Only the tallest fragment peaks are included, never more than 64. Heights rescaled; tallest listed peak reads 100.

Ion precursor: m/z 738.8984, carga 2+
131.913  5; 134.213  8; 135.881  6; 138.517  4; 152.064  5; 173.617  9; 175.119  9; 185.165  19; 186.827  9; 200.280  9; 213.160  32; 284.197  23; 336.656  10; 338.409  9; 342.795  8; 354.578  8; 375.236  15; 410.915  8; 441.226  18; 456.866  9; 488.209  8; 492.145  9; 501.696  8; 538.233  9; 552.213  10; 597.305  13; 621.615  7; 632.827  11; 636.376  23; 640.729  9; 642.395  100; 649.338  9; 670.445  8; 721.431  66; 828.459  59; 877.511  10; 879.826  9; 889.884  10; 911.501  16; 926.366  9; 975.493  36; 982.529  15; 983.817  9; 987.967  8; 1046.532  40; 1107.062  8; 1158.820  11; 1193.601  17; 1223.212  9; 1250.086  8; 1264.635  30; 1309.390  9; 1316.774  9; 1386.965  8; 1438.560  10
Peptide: IVAFAM[Oxidation]GEPGILSR (very high)
Mods: oxidation on M6
Calculated monoisotopic mass: 1475.7806 Da
Precursor error: +1.1 ppm
Share of listed intensity explained: 52%
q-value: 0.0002
Protein match: 3-dehydroquinate dehydratase (aroD, Q3ZZN2)
Species: Dehalococcoides mccartyi
Neutral mass: 1475.782 Da
Marked peaks: 175.119 y1 | 375.236 y3 | 642.395 y6 | 828.459 y8 | 975.493 y9 | 1046.532 y10 | 1193.601 y11 | 597.305 y11^2+ | 1264.635 y12 | 632.827 y12^2+ | 213.160 b2 | 284.197 b3 | 649.338 b6 | 911.501 y9-CH4SO | 982.529 y10-CH4SO | 185.165 a2

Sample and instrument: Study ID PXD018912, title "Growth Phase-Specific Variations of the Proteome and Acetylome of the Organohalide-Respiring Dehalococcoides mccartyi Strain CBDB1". The sample is from Dehalococcoides mccartyi CBDB1. Conditions of this sample: strain: CBDB1; material: cells; medium: carbonate-buffered synthetic medium with acetate, hydrogen and 1,2,3-trichlorobenzene. Peptides were produced with trypsin as the protease.